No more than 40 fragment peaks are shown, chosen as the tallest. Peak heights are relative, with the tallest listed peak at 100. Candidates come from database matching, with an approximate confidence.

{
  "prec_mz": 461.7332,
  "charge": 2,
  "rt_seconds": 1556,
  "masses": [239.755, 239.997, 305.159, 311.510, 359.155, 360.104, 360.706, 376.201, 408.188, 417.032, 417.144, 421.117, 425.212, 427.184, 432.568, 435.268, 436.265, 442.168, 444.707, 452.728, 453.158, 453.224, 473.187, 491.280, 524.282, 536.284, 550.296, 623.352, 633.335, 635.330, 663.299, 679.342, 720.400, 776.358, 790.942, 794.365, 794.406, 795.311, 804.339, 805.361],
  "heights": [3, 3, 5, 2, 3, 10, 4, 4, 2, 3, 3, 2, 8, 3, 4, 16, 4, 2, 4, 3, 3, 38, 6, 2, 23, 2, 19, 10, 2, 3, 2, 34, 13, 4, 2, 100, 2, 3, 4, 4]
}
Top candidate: KDEDLFR (prob. 85%)
Formula: C40H63N11O14 | Theoretical neutral mass: 921.4556 Da | Matched intensity: 64% | Bonds covered: 4 of 6 | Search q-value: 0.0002 | Source protein: Barrier-to-autointegration factor (BANF1, O75531) | Measured neutral mass: 921.452 Da | Order not fixed by the main ion series: L5-R7
Ions assigned:
  305.159 y2-NH3
  360.104 int DED
  435.268 y3
  452.728 p-H2O++
  453.224 p-NH3++
  473.187 int DEDL
  550.296 y4
  679.342 y5
  776.358 y6-H2O
  794.365 y6
Probable second peptide in the scan: SDPVVSYR (2+, m/z 461.74): y3 425.212, y4 524.282, y5 623.352, y6 720.400

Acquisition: The sample under study is from Homo sapiens. The enzyme used for digestion was trypsin.